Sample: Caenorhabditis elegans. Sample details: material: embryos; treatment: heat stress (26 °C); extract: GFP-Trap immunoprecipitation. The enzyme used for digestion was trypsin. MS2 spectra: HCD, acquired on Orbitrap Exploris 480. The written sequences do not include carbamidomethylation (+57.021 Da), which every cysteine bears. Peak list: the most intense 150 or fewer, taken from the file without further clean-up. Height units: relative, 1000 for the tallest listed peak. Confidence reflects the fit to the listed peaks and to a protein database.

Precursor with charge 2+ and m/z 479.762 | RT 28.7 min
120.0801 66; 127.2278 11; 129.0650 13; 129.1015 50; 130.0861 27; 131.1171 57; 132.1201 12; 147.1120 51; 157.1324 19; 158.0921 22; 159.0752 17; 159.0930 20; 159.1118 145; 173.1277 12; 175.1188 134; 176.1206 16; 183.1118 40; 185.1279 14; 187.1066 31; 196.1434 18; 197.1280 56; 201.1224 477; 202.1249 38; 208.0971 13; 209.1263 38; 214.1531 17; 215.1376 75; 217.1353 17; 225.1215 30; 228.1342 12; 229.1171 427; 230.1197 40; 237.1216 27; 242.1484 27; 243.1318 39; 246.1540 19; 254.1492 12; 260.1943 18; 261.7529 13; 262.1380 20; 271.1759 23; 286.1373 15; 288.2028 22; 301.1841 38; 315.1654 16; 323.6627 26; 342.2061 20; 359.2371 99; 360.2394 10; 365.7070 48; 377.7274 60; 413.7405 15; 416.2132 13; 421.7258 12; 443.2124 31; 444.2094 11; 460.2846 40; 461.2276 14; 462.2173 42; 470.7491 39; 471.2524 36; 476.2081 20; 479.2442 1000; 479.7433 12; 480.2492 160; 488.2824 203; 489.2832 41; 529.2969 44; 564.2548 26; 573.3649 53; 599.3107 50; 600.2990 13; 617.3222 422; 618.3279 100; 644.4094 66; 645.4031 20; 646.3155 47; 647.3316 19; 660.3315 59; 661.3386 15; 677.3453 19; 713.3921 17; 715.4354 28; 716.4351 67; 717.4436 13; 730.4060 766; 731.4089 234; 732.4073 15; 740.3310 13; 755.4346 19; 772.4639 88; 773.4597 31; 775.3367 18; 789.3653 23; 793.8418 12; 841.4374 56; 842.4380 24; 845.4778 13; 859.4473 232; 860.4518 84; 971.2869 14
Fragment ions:
175.1188 y1 +R
288.2028 y2 +I
359.2371 y3 +A
488.2824 y4 +E
617.3222 y5 +E
730.4060 y6 +I
365.7070 y6 2+
859.4473 y7 +E
229.1171 b2 +VE
342.2061 b3 +I
158.0921 y1-NH3
271.1759 y2-NH3
599.3107 y5-H2O
600.2990 y5-NH3
713.3921 y6-NH3
841.4374 y7-H2O
201.1224 a2
470.7491 precursor-H2O 2+
157.1324 internal-AI-CO
185.1279 internal-AI
215.1376 internal-EI-CO
225.1215 internal-EI-H2O
243.1318 internal-EI
443.2124 internal-IEEA
176.1206 y1 M+1
202.1249 a2 M+1
230.1197 b2 M+1
360.2394 y3 M+1
471.2524 precursor-H2O 2+ M+1
489.2832 y4 M+1
618.3279 y5 M+1
731.4089 y6 M+1
732.4073 y6 M+2
842.4380 y7-H2O M+1
860.4518 y7 M+1
Ranking:
  VEIEEAIR - 99%
Share of listed intensity explained: 56% | Bonds covered: 7 of 7 | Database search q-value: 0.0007 | Source protein: Nuclear RNAi defective-3 protein (nrde-3, Q21691) | Protein's organism: Caenorhabditis elegans